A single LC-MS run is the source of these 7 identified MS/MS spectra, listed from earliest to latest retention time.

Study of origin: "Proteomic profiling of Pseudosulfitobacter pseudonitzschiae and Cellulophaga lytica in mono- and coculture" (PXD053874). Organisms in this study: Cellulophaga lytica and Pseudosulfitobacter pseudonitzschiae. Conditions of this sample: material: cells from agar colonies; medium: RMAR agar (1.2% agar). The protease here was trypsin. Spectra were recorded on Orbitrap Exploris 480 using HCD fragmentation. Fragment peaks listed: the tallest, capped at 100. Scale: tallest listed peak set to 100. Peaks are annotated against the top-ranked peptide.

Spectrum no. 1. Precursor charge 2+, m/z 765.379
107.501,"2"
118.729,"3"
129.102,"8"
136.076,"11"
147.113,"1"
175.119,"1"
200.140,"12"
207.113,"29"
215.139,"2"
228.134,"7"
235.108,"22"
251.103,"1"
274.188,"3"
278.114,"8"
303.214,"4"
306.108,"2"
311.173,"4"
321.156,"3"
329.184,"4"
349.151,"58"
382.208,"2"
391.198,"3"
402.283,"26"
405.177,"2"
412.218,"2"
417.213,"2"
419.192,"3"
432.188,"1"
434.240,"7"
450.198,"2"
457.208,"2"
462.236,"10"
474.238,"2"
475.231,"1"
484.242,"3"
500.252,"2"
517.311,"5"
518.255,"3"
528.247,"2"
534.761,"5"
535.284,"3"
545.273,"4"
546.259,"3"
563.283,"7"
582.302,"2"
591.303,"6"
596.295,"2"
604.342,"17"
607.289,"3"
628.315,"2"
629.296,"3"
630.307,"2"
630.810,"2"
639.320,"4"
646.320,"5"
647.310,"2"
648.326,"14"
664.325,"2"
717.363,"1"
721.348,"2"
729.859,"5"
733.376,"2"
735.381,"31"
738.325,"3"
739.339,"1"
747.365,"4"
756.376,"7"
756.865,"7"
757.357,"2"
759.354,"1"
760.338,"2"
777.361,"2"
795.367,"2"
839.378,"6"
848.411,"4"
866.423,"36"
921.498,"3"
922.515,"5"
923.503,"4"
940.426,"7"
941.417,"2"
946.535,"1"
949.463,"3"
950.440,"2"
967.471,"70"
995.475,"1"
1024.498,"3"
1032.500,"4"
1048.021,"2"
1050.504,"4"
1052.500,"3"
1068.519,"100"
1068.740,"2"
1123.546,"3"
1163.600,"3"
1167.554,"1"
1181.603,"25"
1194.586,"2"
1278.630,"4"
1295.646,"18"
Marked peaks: 129.102 y1-H2O+; 136.076 immonium Y; 147.113 y1+; 200.140 int NL-CO; 207.113 a2+; 215.139 int LT; 228.134 int NL; 235.108 b2+; 278.114 int YN; 303.214 y2+; 311.173 int NLT-H2O; 321.156 a3+; 329.184 int NLT; 349.151 b3+; 391.198 int YNL; 402.283 y3+; 434.240 a4+; 462.236 b4+; 475.231 y8-H2O++; 484.242 y8++; 517.311 y4+; 534.761 y9++; 545.273 b5-H2O+; 546.259 b5-NH3+; 563.283 b5+; 582.302 y10-H2O++; 591.303 y10++; 604.342 y5+; 639.320 y11-H2O++; 646.320 b6-H2O+; 647.310 b6-NH3+; 648.326 y11++; 664.325 b6+; 721.348 y12-NH3++; 729.859 y12++; 735.381 y6+; 756.376 precursor-H2O++; 756.865 precursor-NH3++; 777.361 b7-H2O+; 795.367 b7+; 848.411 y7-H2O+; 866.423 y7+; 949.463 y8-H2O+; 950.440 y8-NH3+; 967.471 y8+; 1050.504 y9-H2O+; 1068.519 y9+; 1163.600 y10-H2O+; 1181.603 y10+; 1278.630 y11-NH3+; 1295.646 y11+
Possible peptides:
1. AYNLTTMMSDVRK, probability 0.99
Intensity explained: 84%; Bonds covered: 12 of 12

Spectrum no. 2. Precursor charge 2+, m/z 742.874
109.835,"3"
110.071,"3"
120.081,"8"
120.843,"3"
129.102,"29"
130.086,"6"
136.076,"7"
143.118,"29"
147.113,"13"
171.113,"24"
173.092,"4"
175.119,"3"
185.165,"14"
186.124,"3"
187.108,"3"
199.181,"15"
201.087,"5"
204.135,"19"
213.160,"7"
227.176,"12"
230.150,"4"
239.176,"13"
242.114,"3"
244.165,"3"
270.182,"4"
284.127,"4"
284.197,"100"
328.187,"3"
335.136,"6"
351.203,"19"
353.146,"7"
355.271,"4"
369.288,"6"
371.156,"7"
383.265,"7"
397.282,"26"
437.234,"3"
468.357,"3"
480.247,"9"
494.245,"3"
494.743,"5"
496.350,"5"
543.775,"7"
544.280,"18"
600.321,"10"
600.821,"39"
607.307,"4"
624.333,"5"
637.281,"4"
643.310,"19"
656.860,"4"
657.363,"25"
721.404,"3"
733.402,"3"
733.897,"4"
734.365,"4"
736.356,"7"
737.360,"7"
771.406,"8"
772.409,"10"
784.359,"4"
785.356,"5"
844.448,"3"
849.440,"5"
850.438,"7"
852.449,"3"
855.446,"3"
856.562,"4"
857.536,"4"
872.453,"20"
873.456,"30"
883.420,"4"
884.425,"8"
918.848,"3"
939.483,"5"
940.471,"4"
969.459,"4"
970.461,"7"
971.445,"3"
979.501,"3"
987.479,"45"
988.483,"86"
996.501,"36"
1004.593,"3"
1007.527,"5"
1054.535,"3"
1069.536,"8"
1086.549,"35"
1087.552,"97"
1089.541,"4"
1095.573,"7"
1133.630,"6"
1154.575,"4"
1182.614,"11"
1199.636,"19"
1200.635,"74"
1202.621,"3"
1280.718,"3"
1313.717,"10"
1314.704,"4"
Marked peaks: 129.102 y1-H2O+; 130.086 y1-NH3+; 136.076 immonium Y; 147.113 y1+; 173.092 a2+; 201.087 b2+; 284.127 b3-H2O+; 371.156 b4-H2O+; 607.307 y5-NH3+; 624.333 y5+; 852.449 y7+; 939.483 y8+; 996.501 y9+; 1095.573 y10+; 1182.614 y11+
Possible peptides:
1. EATSVGSDLSNYLK at M+1, probability 0.90
Intensity explained: 12%; Bonds covered: 8 of 13
Another precursor seems to contribute: GLILVDTKYEFGK (2+), giving 171.113 b2+; 204.135 y2+; 284.197 b3+; 351.203 y3+; 397.282 b4+; 480.247 y4+; 496.350 b5+; 643.310 y5+; 771.406 y6+; 872.453 y7+; 987.479 y8+; 1086.549 y9+; 1199.636 y10+

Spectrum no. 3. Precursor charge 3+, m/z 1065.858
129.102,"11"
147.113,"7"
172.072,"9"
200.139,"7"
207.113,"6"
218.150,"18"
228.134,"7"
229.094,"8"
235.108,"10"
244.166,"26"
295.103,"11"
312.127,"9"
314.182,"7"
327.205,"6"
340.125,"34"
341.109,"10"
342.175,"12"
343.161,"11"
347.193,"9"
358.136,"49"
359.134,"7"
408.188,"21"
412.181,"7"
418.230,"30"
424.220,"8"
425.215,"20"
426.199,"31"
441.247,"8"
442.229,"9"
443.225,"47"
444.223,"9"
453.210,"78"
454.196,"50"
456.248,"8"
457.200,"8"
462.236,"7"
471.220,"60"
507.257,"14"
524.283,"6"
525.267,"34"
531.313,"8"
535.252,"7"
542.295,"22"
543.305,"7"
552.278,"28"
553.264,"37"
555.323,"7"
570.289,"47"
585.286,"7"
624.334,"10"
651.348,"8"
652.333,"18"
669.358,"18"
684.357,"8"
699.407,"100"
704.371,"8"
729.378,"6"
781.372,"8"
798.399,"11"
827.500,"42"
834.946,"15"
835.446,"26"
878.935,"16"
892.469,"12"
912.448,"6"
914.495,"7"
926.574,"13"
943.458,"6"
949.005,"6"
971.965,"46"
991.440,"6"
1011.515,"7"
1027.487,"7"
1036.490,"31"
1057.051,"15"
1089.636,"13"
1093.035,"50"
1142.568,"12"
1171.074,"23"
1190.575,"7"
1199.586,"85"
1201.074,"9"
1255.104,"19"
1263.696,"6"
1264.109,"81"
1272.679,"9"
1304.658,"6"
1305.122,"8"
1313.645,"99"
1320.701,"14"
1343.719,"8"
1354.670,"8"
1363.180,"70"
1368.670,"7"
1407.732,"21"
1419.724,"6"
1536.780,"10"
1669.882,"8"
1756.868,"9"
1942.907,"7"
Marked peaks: 129.102 y1-H2O+; 147.113 y1+; 172.072 int GN; 200.139 y2-H2O+; 218.150 y2+; 228.134 int NI; 229.094 int GGN; 327.205 int NIV; 340.125 b4-H2O+; 341.109 b4-NH3+; 342.175 int GGNI; 343.161 int VEGG; 347.193 y3+; 358.136 b4+; 418.230 y4+; 443.225 a5+; 453.210 b5-H2O+; 454.196 b5-NH3+; 471.220 b5+; 531.313 y5+; 542.295 a6+; 552.278 b6-H2O+; 553.264 b6-NH3+; 570.289 b6+; 651.348 b7-H2O+; 652.333 b7-NH3+; 669.358 b7+; 699.407 y7+; 704.371 y13++; 781.372 b8-NH3+; 798.399 b8+; 827.500 y8+; 878.935 y16++; 912.448 b10+; 926.574 y9+; 943.458 y17++; 971.965 y18++; 1011.515 b11+; 1027.487 y19-H2O++; 1036.490 y19++; 1089.636 y10+; 1093.035 y20++; 1142.568 y21++; 1171.074 y22++; 1190.575 y23-H2O++; 1199.586 y23++; 1255.104 y24-H2O++; 1264.109 y24++; 1305.122 y25-NH3++; 1313.645 y25++; 1320.701 y12+; 1354.670 y26-NH3++; 1363.180 y26++; 1407.732 y13+; 1419.724 y27++; 1536.780 y14+; 1756.868 y16+; 1942.907 y18+
Possible peptides:
1. EGGNIVVEGGVLEGEGYESGC[+71.0371]YVKPAIAEAK, probability 0.90

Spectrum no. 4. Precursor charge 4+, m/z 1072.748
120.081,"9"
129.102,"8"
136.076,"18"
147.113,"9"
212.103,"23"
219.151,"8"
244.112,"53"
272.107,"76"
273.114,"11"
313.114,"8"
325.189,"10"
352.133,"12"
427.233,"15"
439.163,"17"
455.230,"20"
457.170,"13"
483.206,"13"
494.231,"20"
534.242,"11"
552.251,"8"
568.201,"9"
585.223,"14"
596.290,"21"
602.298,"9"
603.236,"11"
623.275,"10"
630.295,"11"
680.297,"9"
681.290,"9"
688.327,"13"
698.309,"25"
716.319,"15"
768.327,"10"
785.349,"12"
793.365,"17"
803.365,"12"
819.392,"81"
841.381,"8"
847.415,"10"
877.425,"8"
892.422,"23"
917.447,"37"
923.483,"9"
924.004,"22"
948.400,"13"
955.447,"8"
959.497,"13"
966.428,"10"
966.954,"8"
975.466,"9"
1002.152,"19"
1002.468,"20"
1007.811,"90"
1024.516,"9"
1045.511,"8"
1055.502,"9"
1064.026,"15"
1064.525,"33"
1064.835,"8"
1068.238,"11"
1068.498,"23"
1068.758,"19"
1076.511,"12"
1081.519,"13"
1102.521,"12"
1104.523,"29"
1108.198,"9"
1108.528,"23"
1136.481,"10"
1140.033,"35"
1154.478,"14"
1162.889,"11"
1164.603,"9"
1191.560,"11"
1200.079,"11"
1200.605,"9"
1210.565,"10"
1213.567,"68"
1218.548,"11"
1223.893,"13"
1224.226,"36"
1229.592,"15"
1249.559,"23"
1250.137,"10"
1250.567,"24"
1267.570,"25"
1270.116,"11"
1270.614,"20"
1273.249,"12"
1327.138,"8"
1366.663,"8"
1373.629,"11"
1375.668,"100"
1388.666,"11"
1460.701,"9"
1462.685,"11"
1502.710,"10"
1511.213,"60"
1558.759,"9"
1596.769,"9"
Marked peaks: 120.081 immonium F; 129.102 y1-H2O+; 136.076 immonium Y; 147.113 y1+; 212.103 int PN; 244.112 int PC[+71.0371]-CO; 272.107 int PC[+71.0371]; 313.114 b4-H2O+; 325.189 int PNI; 352.133 int YMG; 457.170 b6-H2O+; 483.206 int PC[+71.0371]PN; 494.231 y4+; 585.223 b7-H2O+; 596.290 int PC[+71.0371]PNI; 603.236 b7+; 623.275 y5+; 688.327 a8+; 698.309 b8-H2O+; 716.319 b8+; 785.349 b9-H2O+; 803.365 b9+; 819.392 y7+; 917.447 y24+++; 948.400 b10-H2O+; 966.428 b10+; 975.466 y25+++; 1007.811 y26+++; 1045.511 y27+++; 1064.525 y28+++; 1068.238 precursor-H2O++++; 1068.498 precursor-NH3++++; 1068.758 precursor-NH3++++ iso1; 1081.519 y9+; 1104.523 y19++; 1108.198 y29+++; 1108.528 y29+++ iso1; 1136.481 b12-H2O+; 1140.033 y20++; 1154.478 b12+; 1191.560 y31+++; 1210.565 y10+; 1213.567 y21++; 1249.559 b13-H2O+; 1250.567 b13-NH3+; 1267.570 b13+; 1270.116 y22++; 1270.614 y22++ iso1; 1327.138 y23++; 1366.663 y24-H2O++; 1373.629 y11+; 1375.668 y24++; 1462.685 y25++; 1502.710 y26-NH3++; 1511.213 y26++; 1558.759 y13+
Possible peptides:
1. GGTDGSQLSYMGLPC[+71.0371]PNIFAGGHNFHGKYEYVPVESMEK, probability 0.90

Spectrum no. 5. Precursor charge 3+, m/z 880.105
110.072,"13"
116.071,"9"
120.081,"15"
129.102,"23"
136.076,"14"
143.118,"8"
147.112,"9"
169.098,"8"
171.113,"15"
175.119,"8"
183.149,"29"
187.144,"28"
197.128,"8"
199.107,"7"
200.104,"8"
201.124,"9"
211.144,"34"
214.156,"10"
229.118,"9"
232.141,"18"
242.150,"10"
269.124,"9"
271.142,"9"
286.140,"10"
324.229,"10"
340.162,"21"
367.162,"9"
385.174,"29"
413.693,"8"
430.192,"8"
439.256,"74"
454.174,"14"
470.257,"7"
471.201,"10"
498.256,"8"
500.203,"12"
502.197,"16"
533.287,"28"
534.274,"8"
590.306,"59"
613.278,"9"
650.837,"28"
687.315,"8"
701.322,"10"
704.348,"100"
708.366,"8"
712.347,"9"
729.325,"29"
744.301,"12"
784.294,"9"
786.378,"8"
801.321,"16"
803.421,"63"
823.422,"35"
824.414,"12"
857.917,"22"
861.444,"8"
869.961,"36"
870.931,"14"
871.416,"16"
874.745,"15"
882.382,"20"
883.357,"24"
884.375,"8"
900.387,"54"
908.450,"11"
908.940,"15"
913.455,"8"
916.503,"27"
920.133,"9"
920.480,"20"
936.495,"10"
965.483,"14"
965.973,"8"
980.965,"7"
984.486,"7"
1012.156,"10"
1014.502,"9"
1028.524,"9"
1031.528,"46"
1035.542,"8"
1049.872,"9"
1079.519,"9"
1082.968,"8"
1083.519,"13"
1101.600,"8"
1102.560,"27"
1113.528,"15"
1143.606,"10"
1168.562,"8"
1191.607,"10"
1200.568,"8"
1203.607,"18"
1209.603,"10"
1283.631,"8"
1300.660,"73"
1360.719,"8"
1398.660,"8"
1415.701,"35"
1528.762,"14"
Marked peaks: 120.081 immonium F; 169.098 int PA; 171.113 int PT-CO; 175.119 y1+; 183.149 int PI-CO; 197.128 int VP; 199.107 int PT; 201.124 int ID-CO; 211.144 int PI; 229.118 int ID; 232.141 y2+; 269.124 b3+; 271.142 int VNG; 324.229 int PII; 340.162 b4+; 385.174 int DPTA; 439.256 int PIID; 454.174 b5-NH3+; 471.201 b5+; 498.256 int PTADL; 502.197 int PAMSD; 533.287 y5+; 590.306 y6+; 650.837 y13++; 687.315 y7-NH3+; 704.348 y7+; 744.301 b8+; 784.294 b9-NH3+; 801.321 b9+; 803.421 y8+; 861.444 y17-NH3++; 869.961 y17++; 882.382 b10-H2O+; 883.357 b10-NH3+; 900.387 b10+; 916.503 y9+; 1014.502 y10-NH3+; 1031.528 y10+; 1102.560 y11+; 1203.607 y12+; 1283.631 y13-NH3+; 1300.660 y13+; 1398.660 y14-NH3+; 1415.701 y14+; 1528.762 y15+
Possible peptides:
1. GNPAMSDAGVPIIDPTADLVNGPGFGR, probability 0.99
Intensity explained: 63%; Bonds covered: 19 of 26

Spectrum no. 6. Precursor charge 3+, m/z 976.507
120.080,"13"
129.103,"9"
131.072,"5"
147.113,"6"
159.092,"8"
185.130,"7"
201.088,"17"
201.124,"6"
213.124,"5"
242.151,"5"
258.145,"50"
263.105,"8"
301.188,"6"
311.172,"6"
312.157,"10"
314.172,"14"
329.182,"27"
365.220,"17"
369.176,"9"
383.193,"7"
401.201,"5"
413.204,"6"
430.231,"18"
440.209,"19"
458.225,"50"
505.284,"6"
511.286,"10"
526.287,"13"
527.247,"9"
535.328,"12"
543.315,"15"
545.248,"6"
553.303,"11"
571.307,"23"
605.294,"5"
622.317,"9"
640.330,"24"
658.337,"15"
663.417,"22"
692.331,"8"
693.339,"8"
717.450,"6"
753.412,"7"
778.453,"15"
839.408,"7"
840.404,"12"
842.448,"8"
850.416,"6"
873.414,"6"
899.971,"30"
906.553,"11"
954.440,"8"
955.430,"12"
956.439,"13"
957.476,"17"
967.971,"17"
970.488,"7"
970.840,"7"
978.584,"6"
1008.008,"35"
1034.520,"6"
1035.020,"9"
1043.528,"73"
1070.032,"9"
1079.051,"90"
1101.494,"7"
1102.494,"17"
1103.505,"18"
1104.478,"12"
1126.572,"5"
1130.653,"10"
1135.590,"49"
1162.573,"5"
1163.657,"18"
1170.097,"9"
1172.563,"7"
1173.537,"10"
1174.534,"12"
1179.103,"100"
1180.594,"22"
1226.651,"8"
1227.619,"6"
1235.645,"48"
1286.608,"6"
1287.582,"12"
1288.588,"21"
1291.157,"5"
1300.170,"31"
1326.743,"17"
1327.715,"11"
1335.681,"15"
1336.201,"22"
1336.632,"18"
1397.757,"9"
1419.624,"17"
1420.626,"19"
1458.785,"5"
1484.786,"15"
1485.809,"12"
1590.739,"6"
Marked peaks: 120.080 immonium F; 129.103 y1-H2O+; 147.113 y1+; 159.092 immonium W; 185.130 int LA; 201.088 int AE; 201.124 y2-NH3+; 242.151 int GLA; 258.145 b3+; 301.188 a4+; 311.172 b4-H2O+; 314.172 int LAE; 329.182 b4+; 365.220 y3+; 401.201 int AELS; 430.231 a5+; 440.209 b5-H2O+; 458.225 b5+; 535.328 y5+; 543.315 a6+; 553.303 b6-H2O+; 571.307 b6+; 640.330 b7-H2O+; 658.337 b7+; 663.417 y6+; 753.412 b8-H2O+; 778.453 y7+; 842.448 b9+; 899.971 y15++; 906.553 y8+; 957.476 y16++; 970.488 precursor-H2O+++; 970.840 precursor-NH3+++; 1008.008 y17++; 1034.520 y18-H2O++; 1035.020 y18-NH3++; 1043.528 y18++; 1070.032 y19-H2O++; 1079.051 y19++; 1126.572 y20-H2O++; 1135.590 y20++; 1163.657 y10+; 1170.097 y21-H2O++; 1179.103 y21++; 1226.651 y22-H2O++; 1235.645 y22++; 1291.157 y23-H2O++; 1300.170 y23++; 1326.743 y11+; 1335.681 y24++; 1397.757 y12+; 1484.786 y13+
Possible peptides:
1. SGLAELSLAATDWQSAYWAKDKGLFAK, probability 0.99
Intensity explained: 68%; Bonds covered: 20 of 26

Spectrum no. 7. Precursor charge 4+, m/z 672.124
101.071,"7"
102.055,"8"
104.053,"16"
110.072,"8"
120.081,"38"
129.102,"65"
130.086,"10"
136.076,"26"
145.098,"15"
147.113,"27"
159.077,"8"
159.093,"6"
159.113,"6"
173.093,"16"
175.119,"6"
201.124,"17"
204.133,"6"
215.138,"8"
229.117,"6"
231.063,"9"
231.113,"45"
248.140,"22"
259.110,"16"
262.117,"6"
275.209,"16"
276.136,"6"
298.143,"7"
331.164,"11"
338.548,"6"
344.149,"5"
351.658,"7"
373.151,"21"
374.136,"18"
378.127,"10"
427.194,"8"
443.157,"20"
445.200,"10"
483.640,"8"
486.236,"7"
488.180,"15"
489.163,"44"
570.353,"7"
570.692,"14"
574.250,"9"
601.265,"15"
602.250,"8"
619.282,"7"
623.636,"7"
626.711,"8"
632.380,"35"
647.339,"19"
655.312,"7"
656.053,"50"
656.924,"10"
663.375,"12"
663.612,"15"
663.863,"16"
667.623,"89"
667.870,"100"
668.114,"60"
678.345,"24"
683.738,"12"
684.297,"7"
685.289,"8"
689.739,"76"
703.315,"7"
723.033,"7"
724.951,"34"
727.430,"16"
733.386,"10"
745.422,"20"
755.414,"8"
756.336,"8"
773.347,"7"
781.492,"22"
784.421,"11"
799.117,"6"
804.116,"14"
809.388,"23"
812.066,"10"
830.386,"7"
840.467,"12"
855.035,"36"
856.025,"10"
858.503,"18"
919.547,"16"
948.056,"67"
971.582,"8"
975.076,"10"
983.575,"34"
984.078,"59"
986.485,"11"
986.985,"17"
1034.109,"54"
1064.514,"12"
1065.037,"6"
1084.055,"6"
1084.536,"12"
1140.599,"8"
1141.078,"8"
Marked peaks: 101.071 a1+; 102.055 immonium E; 110.072 immonium H; 120.081 immonium F; 129.102 y1-H2O+; 130.086 y1-NH3+; 145.098 int TA-CO; 147.113 y1+; 173.093 int TA; 201.124 int DI-CO; 215.138 int IT; 229.117 int DI; 231.063 int DD; 248.140 a2+; 259.110 b2-NH3+; 275.209 y2+; 276.136 b2+; 373.151 b3-H2O+; 374.136 b3-NH3+; 378.127 int FDD; 483.640 y12+++; 488.180 b4-H2O+; 489.163 b4-NH3+; 570.353 y14+++; 601.265 b5-H2O+; 602.250 b5-NH3+; 619.282 b5+; 632.380 y16+++; 656.053 y17+++; 667.623 precursor-H2O++++; 667.870 precursor-NH3++++; 689.739 y18+++; 724.951 y12++; 727.430 y19+++; 773.347 b7-H2O+; 781.492 y13++; 804.116 y21+++; 830.386 b14++; 855.035 y14++; 919.547 y15++; 948.056 y16++; 975.076 y17-NH3++; 983.575 y17++; 984.078 y17++ iso1; 1034.109 y18++; 1084.055 b19-H2O++; 1084.536 b19-NH3++; 1140.599 b20-H2O++; 1141.078 b20-NH3++
Possible peptides:
1. QFDDITAGEFLHERLIELGLIKK, probability 0.99
Intensity explained: 65%; Bonds covered: 12 of 22